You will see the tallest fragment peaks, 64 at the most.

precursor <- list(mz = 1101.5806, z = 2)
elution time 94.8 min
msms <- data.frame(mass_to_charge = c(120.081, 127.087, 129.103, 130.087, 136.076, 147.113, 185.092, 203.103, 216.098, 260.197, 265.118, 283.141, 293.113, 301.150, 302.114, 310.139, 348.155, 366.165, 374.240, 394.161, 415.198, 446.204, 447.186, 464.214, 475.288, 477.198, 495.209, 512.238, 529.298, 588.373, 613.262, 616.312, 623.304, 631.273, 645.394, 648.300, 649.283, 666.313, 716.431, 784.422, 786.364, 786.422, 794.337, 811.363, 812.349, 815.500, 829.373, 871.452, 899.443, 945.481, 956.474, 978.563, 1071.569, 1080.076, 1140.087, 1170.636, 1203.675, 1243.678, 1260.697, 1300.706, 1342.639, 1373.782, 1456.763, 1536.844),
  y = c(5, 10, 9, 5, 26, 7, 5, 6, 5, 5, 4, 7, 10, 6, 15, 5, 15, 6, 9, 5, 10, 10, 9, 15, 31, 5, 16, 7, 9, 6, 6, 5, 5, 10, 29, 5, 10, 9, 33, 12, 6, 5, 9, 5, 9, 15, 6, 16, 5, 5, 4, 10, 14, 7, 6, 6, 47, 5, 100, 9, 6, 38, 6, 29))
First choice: TTYEK(carb)YLGPQYVAGITNLK
Match confidence: high
Mass error: +4.5 ppm | Explained intensity: 73% | Source protein: Lactotransferrin (LTF, P02788) | Position in protein: 676-694
Peak identities:
y1: 147.113
y2: 260.197
y3: 374.240
y4: 475.288
y5: 588.373
y6: 645.394
y7: 716.431
y8: 815.500
y9: 978.563
y11: 1203.675
y12: 1260.697
y13: 1373.782
y14: 1536.844
b2: 203.103
b3: 366.165
b4: 495.209
b5: 666.313
b6: 829.373
y1-H2O: 129.103
y1-NH3: 130.087
y12-NH3: 1243.678
b2-H2O: 185.092
b3-H2O: 348.155
b4-H2O: 477.198
b5-H2O: 648.300
b5-NH3: 649.283
b6-H2O: 811.363
b6-NH3: 812.349
internal TN: 216.098
internal TY: 265.118
internal GPQ: 283.141
internal YE: 293.113
internal EK(carb): 301.150
internal TYE: 394.161
internal GPQY: 446.204
internal YEK(carb): 464.214
internal PQYVAG: 616.312
imm Y: 136.076

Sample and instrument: The sample under study is from Homo sapiens. The sample: material: saliva; clinical group: healthy; fraction: 2. Peptides were generated by digestion with trypsin. Fragmented using HCD.